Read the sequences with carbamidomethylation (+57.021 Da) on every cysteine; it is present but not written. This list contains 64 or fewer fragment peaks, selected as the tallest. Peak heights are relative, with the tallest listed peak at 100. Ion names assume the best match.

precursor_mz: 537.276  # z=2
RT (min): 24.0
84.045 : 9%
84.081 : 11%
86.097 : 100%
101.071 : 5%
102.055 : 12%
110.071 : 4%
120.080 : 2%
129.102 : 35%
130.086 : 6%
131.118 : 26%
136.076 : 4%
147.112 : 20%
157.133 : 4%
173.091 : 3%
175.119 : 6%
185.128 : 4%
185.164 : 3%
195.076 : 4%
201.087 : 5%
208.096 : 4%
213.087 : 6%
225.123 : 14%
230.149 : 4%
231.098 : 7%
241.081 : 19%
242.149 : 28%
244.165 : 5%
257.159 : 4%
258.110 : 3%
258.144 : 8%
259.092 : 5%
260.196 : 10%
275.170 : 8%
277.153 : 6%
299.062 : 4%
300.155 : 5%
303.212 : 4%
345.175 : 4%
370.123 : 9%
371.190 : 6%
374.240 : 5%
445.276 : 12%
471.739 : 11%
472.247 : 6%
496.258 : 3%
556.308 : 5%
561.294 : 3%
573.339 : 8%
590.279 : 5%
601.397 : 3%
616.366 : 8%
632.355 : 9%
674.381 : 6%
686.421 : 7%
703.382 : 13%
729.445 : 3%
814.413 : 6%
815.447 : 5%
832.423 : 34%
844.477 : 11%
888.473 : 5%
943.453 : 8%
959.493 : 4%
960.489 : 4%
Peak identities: 84.045 [immonium E-H2O], 84.081 [immonium K-NH3], 86.097 [immonium L/I], 101.071 [immonium Q], 102.055 [a1], 129.102 [y1-H2O], 130.086 [y1-NH3], 147.112 [y1], 231.098 [a2], 241.081 [b2-H2O], 257.159 [y2-H2O], 258.144 [y2-NH3], 259.092 [b2], 275.170 [y2], 370.123 [b3-H2O], 371.190 [int(ELQ)], 374.240 [y3], 445.276 [y4], 556.308 [y5-NH3], 573.339 [y5], 686.421 [y6], 815.447 [y7]
Sequences that fit:
1. EEELQAVQK (confidence 0.99)
Mods: none; Matched intensity: 50%; Cleavages seen: 7 of 8; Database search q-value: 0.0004; Neutral mass: 1072.537 Da; Residues the ladder does not order: none

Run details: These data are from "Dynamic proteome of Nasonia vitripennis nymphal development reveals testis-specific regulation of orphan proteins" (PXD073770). The sample was obtained from Nasonia vitripennis. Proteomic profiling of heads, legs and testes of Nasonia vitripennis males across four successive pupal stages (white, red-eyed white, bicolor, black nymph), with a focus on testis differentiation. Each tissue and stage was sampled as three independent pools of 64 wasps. Protease for the digest: trypsin. Run on Q Exactive HF.